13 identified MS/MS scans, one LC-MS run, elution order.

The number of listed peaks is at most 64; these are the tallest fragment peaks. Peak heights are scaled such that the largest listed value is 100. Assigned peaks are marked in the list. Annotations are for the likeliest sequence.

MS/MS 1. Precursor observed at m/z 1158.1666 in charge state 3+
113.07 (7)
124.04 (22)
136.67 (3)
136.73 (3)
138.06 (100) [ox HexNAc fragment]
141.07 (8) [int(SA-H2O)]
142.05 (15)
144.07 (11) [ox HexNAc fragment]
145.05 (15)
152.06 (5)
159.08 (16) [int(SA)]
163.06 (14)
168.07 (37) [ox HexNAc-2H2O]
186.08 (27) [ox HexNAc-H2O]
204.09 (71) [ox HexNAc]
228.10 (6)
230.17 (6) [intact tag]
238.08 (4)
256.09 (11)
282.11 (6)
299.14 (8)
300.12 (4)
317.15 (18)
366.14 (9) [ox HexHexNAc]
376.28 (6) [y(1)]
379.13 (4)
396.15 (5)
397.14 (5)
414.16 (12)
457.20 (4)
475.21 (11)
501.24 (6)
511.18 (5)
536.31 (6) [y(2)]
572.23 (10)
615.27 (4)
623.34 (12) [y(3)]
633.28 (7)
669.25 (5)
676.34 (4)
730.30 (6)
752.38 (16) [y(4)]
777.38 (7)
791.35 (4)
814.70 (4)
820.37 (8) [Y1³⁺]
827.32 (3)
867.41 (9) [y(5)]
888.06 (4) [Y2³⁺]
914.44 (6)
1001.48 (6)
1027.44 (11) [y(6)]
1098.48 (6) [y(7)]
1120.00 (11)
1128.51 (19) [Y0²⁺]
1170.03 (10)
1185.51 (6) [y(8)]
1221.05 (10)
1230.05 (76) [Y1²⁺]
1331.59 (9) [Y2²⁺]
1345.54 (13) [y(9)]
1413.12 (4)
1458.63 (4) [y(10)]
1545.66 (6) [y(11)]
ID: [TMT6plex]-NETHSIC[Carbamidomethyl]SAC[Carbamidomethyl]DESC[Carbamidomethyl]K[TMT6plex], glycosylated (about 1216 Da of glycan, composition uncertain)
Estimated confidence: good

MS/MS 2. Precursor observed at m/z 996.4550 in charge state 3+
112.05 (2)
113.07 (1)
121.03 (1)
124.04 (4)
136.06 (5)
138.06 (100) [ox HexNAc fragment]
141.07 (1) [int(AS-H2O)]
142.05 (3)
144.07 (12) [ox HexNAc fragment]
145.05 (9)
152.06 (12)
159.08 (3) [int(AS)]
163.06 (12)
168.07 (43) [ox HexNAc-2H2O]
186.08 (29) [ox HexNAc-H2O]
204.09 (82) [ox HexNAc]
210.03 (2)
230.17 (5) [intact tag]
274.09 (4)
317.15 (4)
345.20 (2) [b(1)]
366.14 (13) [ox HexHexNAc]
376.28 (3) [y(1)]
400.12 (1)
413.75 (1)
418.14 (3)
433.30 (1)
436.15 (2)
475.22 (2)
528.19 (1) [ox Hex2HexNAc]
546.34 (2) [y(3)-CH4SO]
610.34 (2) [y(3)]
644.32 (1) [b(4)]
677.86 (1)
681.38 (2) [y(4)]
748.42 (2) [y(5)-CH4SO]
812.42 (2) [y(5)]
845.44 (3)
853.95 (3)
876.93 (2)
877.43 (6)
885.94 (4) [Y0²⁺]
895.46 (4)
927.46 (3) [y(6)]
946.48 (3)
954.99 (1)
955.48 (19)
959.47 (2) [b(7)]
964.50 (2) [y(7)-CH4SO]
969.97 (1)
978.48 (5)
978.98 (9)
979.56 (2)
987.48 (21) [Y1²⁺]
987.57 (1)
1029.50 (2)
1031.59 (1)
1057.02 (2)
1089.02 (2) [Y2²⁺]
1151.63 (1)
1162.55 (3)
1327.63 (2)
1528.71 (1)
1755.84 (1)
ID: [TMT6plex]-DQGNVTDMASM[Oxidation]K[TMT6plex] plus an N-glycan near 1216 Da; its composition is open
Estimated confidence: good

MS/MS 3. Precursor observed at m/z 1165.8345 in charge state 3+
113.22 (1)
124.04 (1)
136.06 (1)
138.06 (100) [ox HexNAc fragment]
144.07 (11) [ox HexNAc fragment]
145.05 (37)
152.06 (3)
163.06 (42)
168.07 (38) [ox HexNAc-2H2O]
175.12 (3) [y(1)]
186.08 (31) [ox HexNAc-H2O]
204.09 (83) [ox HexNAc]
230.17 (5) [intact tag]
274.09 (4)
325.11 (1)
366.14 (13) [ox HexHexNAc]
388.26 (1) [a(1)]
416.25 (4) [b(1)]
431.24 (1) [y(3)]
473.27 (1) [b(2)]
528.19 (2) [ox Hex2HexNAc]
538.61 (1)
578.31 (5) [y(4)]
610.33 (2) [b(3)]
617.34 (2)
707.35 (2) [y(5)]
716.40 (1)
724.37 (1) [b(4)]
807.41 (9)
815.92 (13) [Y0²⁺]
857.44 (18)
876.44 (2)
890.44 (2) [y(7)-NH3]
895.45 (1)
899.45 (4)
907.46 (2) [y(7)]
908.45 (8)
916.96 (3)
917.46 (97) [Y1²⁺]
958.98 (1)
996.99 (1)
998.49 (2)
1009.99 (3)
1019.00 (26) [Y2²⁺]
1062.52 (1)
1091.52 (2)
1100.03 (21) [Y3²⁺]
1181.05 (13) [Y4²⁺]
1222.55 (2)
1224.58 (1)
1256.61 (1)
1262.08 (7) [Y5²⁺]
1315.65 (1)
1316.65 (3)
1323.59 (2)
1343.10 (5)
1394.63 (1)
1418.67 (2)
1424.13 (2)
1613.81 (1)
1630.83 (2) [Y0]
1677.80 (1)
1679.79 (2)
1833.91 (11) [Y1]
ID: [TMT6plex]-WGHNVTEFQQR carrying about 1865 Da of N-glycan of unsettled composition
Estimated confidence: good

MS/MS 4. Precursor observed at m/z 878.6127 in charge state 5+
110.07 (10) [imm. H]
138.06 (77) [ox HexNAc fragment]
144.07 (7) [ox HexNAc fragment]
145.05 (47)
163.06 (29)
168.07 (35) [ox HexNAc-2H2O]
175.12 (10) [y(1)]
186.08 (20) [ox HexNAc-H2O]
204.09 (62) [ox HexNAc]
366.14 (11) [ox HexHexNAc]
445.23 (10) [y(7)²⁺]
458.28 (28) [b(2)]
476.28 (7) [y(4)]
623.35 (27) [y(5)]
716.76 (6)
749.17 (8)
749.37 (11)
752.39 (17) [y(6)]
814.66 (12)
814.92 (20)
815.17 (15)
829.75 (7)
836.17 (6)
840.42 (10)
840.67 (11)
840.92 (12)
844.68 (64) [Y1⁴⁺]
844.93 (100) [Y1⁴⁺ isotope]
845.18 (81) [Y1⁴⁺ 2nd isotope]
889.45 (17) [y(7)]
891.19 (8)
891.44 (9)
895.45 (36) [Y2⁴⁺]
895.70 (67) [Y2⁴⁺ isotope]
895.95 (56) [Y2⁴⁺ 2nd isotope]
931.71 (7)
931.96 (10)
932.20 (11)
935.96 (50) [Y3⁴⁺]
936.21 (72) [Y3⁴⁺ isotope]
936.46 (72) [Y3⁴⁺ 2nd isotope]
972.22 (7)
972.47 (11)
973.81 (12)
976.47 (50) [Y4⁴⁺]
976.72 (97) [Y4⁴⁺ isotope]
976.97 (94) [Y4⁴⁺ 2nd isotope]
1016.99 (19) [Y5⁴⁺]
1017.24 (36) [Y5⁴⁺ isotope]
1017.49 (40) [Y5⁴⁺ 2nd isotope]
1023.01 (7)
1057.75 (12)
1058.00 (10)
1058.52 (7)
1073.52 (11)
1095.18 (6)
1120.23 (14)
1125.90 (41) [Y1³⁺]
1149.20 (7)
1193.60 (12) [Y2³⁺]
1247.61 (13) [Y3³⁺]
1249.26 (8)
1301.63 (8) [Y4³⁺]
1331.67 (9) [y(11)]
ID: [TMT6plex]-LDC[Carbamidomethyl]RHEN[Glycan:HexNAc2Hex5]NTK[TMT6plex]DNSIQHEFSLTR
Estimated confidence: good
PTMs: a TMT 6/10/11-plex tag on the N-terminus, carbamidomethylation on C3, an N-glycan of composition HexNAc2Hex5 on N7 and a TMT 6/10/11-plex tag on K10
Elemental formula: C173[13C]8H292N42[15N]2O79S
Calculated monoisotopic mass: 4388.0114 Da

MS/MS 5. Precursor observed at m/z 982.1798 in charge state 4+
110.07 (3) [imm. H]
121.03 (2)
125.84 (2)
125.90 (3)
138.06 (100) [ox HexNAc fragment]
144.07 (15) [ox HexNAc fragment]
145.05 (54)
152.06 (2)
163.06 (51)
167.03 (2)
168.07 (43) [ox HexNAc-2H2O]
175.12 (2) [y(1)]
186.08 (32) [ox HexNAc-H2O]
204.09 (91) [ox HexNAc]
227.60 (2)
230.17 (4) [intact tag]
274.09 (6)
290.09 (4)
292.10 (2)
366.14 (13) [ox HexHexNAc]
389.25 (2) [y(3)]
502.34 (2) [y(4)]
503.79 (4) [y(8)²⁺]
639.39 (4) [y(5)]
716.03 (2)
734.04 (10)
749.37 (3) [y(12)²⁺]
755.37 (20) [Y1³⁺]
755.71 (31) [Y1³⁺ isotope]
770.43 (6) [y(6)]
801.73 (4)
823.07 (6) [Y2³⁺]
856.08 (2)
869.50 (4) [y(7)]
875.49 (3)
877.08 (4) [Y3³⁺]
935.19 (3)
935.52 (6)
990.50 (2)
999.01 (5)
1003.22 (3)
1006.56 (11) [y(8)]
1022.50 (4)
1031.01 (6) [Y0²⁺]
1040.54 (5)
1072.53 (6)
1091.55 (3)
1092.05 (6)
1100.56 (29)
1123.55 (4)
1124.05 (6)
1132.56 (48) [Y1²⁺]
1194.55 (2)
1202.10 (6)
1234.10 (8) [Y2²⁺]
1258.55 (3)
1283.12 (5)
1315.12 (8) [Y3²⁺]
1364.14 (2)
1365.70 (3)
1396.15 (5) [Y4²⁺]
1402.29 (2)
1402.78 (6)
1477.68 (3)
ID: [TMT6plex]-YGNM[Oxidation]TQDHVMHLLTR carrying about 1865 Da of N-glycan of unsettled composition
Estimated confidence: good

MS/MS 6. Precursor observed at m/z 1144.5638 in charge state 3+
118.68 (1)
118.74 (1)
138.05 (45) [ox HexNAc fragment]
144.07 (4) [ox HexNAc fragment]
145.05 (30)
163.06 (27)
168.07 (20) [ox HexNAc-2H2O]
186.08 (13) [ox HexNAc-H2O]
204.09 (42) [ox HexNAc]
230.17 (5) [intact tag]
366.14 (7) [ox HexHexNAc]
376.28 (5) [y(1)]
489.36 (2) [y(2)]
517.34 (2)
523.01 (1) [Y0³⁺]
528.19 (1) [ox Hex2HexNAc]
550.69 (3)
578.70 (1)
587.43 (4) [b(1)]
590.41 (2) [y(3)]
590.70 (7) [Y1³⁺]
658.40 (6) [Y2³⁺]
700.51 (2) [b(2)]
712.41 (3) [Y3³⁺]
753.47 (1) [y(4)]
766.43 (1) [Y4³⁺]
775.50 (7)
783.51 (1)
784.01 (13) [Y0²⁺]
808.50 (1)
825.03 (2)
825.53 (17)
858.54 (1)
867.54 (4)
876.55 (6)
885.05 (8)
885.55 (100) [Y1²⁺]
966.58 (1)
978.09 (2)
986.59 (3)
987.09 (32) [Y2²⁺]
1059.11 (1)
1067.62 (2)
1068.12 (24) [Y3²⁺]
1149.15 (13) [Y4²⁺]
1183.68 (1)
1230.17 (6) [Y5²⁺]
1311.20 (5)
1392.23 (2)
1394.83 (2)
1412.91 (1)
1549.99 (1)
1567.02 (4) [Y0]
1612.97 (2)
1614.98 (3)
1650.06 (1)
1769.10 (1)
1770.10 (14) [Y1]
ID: [TMT6plex]-K[TMT6plex]LNYTLK[TMT6plex] carrying about 1865 Da of N-glycan of unsettled composition
Estimated confidence: good

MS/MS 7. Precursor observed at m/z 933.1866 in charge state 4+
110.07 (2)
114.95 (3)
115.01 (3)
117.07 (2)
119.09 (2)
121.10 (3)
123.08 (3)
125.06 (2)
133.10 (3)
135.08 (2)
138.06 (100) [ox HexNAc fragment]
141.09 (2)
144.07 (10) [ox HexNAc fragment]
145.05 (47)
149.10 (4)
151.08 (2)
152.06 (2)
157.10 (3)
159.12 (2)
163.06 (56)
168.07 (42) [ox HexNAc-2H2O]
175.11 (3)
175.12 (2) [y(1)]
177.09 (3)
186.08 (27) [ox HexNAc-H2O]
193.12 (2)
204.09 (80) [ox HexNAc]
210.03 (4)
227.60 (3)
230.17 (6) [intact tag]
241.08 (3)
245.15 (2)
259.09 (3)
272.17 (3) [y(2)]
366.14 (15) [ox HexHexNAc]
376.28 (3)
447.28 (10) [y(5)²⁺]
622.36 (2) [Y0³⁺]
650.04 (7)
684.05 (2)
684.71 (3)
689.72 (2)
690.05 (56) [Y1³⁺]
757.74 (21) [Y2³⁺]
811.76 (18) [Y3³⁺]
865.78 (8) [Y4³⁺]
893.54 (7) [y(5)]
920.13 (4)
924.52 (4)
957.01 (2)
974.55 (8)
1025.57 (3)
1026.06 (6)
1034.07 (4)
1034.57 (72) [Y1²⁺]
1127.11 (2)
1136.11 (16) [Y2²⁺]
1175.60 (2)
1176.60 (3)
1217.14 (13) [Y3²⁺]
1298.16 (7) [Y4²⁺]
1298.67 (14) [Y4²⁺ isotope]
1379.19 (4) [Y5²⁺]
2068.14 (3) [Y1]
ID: [TMT6plex]-GLNLTEDTYK[TMT6plex]PR with an N-glycan of about 1865 Da, composition not settled
Estimated confidence: good

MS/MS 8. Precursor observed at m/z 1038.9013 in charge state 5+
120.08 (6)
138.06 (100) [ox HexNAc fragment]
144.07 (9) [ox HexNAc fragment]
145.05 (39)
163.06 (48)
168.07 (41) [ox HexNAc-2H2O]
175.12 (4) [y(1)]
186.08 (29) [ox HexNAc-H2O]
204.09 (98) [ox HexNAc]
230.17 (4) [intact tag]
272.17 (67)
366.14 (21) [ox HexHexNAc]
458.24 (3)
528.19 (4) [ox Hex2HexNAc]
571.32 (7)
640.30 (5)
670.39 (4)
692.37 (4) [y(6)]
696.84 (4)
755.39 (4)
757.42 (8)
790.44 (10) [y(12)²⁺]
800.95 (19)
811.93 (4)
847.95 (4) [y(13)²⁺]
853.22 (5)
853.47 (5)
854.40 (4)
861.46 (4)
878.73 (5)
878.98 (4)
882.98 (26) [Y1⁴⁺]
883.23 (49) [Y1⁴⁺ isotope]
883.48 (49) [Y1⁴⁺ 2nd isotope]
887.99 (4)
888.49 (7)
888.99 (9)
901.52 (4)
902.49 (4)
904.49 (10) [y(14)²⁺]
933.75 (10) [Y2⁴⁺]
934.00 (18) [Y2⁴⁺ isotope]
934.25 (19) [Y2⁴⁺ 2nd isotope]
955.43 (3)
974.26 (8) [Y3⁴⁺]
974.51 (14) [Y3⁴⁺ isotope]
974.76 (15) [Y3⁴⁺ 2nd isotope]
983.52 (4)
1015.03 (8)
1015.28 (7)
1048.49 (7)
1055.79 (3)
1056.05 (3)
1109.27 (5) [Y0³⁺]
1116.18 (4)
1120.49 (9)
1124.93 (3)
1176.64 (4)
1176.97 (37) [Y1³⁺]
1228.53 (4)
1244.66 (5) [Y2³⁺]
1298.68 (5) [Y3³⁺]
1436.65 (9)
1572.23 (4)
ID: [TMT6plex]-K[TMT6plex]TNQSC[Carbamidomethyl]ELVIDSTEK[TMT6plex]VNPSYIGR plus an N-glycan near 1865 Da; its composition is open
Estimated confidence: good

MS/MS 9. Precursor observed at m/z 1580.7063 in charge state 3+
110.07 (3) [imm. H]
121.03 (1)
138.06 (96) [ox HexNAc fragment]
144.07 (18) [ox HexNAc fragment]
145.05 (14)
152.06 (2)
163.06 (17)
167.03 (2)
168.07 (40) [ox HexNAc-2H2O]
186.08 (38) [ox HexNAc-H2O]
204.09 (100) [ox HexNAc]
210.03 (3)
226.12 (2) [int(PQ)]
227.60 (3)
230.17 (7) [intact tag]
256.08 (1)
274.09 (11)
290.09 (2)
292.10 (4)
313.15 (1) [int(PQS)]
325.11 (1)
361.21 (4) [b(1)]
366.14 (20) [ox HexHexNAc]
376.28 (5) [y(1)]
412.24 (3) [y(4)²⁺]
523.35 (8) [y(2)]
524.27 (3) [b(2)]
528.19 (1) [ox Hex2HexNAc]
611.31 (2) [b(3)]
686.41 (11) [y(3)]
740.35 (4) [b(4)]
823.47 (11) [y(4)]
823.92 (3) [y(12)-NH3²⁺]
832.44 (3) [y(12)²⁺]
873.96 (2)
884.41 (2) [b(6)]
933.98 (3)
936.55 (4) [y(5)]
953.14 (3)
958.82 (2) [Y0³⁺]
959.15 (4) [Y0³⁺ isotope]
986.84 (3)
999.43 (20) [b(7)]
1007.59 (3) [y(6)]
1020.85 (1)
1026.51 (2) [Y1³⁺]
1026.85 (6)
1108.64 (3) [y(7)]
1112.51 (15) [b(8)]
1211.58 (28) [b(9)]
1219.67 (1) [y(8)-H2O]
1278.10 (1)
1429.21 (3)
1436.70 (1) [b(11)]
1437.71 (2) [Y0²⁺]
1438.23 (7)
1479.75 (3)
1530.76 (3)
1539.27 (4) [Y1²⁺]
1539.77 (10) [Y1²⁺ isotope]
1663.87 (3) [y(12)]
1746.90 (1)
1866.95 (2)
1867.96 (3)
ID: [TMT6plex]-MYSEGSDIVPQSNETALHYFK[TMT6plex] plus an N-glycan near 1865 Da; its composition is open, taking the precursor as the M+1 isotope peak
Estimated confidence: good

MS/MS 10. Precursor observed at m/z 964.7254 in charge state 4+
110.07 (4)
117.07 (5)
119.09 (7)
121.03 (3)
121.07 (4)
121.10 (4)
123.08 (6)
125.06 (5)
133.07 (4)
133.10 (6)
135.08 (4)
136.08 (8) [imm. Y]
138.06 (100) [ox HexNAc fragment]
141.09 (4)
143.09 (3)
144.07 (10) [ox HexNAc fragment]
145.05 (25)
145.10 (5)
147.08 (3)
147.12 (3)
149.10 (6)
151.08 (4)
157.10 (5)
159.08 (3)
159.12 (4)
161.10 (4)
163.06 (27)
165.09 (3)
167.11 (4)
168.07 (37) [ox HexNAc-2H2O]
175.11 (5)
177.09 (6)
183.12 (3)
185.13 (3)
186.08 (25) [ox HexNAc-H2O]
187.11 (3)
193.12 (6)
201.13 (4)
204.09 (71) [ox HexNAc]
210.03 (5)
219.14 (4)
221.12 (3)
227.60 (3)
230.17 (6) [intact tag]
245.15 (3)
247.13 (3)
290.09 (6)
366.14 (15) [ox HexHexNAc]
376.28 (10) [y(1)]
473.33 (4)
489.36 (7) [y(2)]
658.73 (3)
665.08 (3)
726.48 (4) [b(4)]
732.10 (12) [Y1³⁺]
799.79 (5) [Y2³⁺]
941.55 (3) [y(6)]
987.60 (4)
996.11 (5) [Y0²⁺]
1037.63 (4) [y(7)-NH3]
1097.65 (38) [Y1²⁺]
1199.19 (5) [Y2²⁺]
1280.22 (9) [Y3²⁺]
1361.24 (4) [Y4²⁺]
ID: [TMT6plex]-RNILPNITTSYLK[TMT6plex] plus an N-glycan near 1865 Da; its composition is open
Estimated confidence: good

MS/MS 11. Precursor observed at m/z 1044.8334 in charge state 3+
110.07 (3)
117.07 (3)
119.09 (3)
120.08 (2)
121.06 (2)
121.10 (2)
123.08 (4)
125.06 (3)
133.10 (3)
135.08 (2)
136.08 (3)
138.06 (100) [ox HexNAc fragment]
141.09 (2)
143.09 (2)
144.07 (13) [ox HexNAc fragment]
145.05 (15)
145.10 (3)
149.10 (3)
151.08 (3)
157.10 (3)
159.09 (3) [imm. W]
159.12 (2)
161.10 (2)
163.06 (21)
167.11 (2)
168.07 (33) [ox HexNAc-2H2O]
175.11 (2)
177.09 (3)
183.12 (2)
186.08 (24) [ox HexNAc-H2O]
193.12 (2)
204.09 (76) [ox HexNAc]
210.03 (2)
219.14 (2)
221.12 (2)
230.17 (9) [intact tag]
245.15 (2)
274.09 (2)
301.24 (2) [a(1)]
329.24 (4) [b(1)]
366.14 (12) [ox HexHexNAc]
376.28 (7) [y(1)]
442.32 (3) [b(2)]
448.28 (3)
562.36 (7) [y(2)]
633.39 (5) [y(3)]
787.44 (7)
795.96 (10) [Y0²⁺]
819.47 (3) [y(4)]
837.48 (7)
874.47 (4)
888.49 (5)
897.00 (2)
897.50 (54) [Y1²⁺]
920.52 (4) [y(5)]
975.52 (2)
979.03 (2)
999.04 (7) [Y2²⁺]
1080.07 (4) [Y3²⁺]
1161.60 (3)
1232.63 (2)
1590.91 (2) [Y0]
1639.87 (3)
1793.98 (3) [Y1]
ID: [TMT6plex]-VINDTWAWK[TMT6plex] with an N-glycan of about 1541 Da, composition not settled, taking the precursor as the M+1 isotope peak
Estimated confidence: good

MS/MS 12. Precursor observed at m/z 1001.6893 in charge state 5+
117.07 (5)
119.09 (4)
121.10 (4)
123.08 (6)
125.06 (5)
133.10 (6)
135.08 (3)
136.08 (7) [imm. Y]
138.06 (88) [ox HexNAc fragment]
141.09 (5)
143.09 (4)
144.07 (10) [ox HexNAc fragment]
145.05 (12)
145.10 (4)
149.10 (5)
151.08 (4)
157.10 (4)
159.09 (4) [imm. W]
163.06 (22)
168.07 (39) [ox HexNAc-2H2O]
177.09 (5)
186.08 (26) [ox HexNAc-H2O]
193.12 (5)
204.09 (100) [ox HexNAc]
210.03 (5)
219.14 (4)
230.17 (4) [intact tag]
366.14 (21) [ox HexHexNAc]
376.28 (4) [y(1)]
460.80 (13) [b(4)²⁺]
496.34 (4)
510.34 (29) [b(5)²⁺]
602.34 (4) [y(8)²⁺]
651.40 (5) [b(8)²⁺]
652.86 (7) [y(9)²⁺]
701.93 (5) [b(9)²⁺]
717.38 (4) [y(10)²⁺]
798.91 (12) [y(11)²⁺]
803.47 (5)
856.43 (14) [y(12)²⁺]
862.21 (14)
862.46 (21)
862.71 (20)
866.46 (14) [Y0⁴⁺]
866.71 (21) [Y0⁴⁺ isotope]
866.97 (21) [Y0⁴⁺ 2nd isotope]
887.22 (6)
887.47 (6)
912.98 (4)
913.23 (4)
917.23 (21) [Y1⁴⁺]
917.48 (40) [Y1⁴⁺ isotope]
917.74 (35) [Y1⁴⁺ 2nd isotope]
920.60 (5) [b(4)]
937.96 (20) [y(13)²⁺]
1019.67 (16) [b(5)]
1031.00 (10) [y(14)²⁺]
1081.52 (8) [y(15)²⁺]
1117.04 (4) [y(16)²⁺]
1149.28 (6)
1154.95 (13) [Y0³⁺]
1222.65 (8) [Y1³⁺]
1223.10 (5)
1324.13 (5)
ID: [TMT6plex]-VK[TMT6plex]AYVPNATWYDYETGEELGWRK[TMT6plex] with an N-glycan of about 1541 Da, composition not settled, taking the precursor as the M+1 isotope peak
Estimated confidence: good

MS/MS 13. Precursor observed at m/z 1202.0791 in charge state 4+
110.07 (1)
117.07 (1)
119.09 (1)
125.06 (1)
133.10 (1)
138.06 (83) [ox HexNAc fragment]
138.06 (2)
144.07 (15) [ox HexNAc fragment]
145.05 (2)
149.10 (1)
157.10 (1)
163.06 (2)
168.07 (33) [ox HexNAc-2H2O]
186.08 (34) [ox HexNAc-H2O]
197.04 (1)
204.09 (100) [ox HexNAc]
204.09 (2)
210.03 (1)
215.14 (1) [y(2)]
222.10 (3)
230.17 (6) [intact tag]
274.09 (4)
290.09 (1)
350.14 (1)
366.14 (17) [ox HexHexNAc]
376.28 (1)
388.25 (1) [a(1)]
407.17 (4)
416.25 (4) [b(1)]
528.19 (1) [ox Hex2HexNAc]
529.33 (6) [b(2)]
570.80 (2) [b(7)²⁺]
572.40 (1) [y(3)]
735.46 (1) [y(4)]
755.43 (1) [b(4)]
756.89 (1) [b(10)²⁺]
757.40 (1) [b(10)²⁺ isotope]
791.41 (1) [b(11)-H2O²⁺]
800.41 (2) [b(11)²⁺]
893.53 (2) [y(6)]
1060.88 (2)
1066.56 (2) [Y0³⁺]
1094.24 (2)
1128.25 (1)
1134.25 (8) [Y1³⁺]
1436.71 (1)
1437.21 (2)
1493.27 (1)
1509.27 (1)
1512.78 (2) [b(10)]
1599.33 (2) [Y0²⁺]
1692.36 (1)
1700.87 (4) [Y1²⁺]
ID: [TMT6plex]-WIPENRDC[Carbamidomethyl]LVSPPFSYNGTYK[TMT6plex]PV carrying about 1607 Da of N-glycan of unsettled composition, taking the precursor as the M+1 isotope peak
Estimated confidence: good

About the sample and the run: organism=Mus musculus. RIPA lysis, acetone precipitation, reduction/alkylation, trypsin digestion, TMT11plex labelling per tissue (5 male, 5 female, pooled reference), ZIC-HILIC glycopeptide enrichment; nanoLC on Aurora column, Orbitrap Exploris 240, positive DDA, stepped HCD for glycopeptides. Recorded for this sample: strain: C57BL/6N; material: small intestine; extract: glycopeptide enriched (ZIC-HILIC); sex: 5 male and 5 female mice plus pooled reference in one TMT set. Proteins were cut into peptides with trypsin. The spectra come from Orbitrap Exploris 240, and fragmentation was by HCD.